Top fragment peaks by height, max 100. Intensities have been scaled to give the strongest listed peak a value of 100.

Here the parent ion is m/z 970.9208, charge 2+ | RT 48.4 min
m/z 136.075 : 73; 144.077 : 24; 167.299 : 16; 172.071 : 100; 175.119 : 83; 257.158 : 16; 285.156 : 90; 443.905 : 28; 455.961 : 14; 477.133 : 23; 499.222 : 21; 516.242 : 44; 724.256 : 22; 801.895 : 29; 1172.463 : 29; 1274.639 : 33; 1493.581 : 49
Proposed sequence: NGIYASYSENYYPEDR
Posterior probability: 0.90
PTMs: none | Molecular formula: C86H117N21O31 | Intensity explained: 65% | Cleavages seen: 4 of 15 | Order not fixed by the main ion series: N1-G2, Y4-Y12, P13-D15
Assigned peaks:
ion	m/z
Imm-Y	136.075
a2	144.077
b2	172.071
y1	175.119
a3	257.158
b3	285.156
y4-NH3	499.222
y4	516.242

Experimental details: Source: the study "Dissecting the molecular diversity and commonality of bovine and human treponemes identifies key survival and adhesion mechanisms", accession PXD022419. Cleavage enzyme: trypsin. Run on Q Exactive.